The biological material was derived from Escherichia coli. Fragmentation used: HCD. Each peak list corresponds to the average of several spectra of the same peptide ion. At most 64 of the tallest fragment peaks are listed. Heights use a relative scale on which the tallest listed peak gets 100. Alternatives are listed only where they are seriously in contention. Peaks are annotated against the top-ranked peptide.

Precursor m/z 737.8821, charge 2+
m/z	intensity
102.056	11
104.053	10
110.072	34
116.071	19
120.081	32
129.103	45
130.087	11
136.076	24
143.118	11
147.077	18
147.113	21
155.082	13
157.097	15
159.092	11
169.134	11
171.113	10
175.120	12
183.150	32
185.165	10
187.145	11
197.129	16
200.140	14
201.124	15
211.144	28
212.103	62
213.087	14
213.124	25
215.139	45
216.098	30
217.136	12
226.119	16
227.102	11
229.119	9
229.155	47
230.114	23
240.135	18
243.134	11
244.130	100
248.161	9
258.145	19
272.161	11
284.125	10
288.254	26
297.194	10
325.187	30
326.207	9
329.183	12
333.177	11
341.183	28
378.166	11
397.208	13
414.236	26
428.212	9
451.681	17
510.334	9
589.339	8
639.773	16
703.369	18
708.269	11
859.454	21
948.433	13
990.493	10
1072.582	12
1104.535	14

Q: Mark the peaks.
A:
147.113  y1+ +K
333.177  y3+ +AD
703.369  y7+
859.454  y9+ +GV
990.493  y10+ +M
1104.535  y11+ +N
157.097  b1+ +(carb)-I
258.145  b2+ +T
130.087  y1-NH3+
244.130  y2-H2O+
240.135  b2-H2O+
129.103  a1+
329.183  TLN internal
102.056  immonium E
104.053  immonium M

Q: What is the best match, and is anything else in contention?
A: (carb)-ITLNMGVGEAIADK (near certain)

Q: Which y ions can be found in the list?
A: y1, y3, y7, y9, y10 and y11.

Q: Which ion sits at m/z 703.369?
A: The signal at m/z 703.369 corresponds to y7+, namely the last 7 residues (GEAIADK), charge 1+.